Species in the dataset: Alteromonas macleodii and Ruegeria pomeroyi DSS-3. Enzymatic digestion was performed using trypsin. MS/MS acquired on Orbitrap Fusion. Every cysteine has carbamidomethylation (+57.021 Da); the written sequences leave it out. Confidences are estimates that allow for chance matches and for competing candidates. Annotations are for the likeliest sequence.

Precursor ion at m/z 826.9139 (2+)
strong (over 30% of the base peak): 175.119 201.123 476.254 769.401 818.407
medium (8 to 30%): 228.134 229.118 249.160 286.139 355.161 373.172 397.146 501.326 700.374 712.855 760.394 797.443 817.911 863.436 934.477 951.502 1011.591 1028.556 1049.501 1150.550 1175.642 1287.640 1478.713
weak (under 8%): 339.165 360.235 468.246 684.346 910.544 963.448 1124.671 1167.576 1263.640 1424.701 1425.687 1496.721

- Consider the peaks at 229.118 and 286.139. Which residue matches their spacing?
  The difference is 57.021, which corresponds to glycine (G), residue mass 57.021.

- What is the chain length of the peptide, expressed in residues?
  A total of 15 residues.

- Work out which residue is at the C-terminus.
  R = arginine.

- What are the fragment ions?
  * 175.119 = y1 +R
* 501.326 = y4 +VAR
* 951.502 = y8
* 476.254 = y8++
* 1167.576 = y10 +TD
* 684.346 = y12++ +SL
* 1424.701 = y13 +G
* 712.855 = y13++
* 769.401 = y14++ +L
* 229.118 = b2 +DL
* 286.139 = b3 +G
* 373.172 = b4 +S
* 1478.713 = b14
* 700.374 = y6-NH3
* 863.436 = y7-NH3
* 934.477 = y8-NH3
* 1049.501 = y9-NH3
* 1150.550 = y10-NH3
* 1263.640 = y11-NH3
* 760.394 = y14-H2O++
* 355.161 = b4-H2O
* 468.246 = b5-H2O
* 201.123 = a2
* 817.911 = parent-H2O++
* 818.407 = parent-NH3++

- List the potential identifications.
  DLGSLTDAYSEVARR (0.99)

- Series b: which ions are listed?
  b2, b3, b4 and b14.

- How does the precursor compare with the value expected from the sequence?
  With a calculated m/z of 826.9156, the error comes to -2.0 ppm.

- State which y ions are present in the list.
  y1, y4, y8, y10, y12, y13 and y14.

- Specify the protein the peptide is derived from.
  Phosphoribosylaminoimidazole-succinocarboxamide synthase (purC, Q5LS81, Ruegeria pomeroyi), residues 221 to 235.